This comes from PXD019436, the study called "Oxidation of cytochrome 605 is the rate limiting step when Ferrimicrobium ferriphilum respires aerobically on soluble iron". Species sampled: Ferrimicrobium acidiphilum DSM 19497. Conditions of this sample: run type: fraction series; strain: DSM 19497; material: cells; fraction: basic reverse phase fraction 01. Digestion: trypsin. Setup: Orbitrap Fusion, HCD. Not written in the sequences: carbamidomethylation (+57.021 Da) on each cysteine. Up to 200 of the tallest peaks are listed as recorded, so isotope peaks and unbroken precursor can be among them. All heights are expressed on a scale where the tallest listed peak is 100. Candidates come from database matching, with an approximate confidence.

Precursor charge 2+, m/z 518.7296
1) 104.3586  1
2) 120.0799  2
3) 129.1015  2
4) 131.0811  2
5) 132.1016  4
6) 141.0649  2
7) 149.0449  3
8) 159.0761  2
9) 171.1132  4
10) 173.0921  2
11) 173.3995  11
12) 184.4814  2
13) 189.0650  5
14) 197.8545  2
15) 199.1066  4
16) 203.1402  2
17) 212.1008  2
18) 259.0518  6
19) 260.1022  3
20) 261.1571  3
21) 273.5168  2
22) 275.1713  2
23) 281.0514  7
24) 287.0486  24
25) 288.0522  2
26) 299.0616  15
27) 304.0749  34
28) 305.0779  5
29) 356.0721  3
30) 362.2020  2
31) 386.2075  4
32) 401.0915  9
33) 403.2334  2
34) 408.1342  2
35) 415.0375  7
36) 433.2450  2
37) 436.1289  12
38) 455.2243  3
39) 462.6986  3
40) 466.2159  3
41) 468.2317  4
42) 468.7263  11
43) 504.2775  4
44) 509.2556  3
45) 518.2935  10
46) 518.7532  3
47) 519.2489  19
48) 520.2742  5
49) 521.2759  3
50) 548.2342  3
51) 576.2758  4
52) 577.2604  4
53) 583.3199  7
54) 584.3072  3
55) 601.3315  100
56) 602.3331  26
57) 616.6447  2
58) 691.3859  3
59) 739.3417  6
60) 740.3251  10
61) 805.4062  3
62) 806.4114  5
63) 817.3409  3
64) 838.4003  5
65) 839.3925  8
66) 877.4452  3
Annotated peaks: nothing assigned
Proposed peptides: unassigned